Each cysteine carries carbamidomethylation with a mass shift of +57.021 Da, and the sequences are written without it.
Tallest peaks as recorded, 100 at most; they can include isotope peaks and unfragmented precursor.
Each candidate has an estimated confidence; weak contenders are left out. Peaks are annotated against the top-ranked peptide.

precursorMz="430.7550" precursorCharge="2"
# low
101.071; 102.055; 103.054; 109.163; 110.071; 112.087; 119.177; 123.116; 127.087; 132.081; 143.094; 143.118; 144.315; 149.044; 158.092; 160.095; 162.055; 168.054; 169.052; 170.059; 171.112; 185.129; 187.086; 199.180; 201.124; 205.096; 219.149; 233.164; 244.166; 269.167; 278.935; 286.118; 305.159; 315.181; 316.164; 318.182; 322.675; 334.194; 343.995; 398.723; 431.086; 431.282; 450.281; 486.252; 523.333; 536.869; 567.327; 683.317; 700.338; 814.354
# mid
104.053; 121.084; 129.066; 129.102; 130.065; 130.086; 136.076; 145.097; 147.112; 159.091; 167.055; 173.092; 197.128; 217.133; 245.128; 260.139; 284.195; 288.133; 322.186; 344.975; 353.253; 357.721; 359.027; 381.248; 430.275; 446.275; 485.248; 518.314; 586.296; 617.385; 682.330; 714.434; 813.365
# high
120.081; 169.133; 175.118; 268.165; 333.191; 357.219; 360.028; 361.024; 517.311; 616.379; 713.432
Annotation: imm. F = 120.08 | imm. F isotope = 121.08 | y1-H2O+ = 129.10 | y1-NH3+ = 130.09 | VA-CO internal = 143.12 | y1+ = 147.11 | imm. W = 159.09 | imm. W isotope = 160.10 | PV-CO internal = 169.13 | VA internal = 171.11 | AI internal = 185.13 | PV internal = 197.13 | a2+ = 217.13 | b2+ = 245.13 | PVA internal = 268.17 | PVA internal isotope = 269.17 | VAI internal = 284.20 | y2-H2O+ = 315.18 | y2-NH3+ = 316.16 | y2+ = 333.19 | y2+ isotope = 334.19 | y6++ = 357.22 | y6++ isotope = 357.72 | PVAI internal = 381.25 | y3+ = 446.28 | y4+ = 517.31 | y4+ isotope = 518.31 | PVAIW internal = 567.33 | y5+ = 616.38 | y5+ isotope = 617.39 | y6+ = 713.43 | y6+ isotope = 714.43
Rank 1: FPVAIWK
Confidence in the match: confident, 99%
Alternative assignments: none
Molecular formula: C45H65N9O8; Monoisotopic mass: 859.4956 Da; Error: -0.2 ppm; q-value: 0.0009; Measured neutral mass: 859.495 Da; Order taken from the database: none

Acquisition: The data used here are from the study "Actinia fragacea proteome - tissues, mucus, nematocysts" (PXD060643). The sample was prepared from Actinia fragacea. Digest: trypsin. Measurements were performed with Q Exactive HF as the instrument.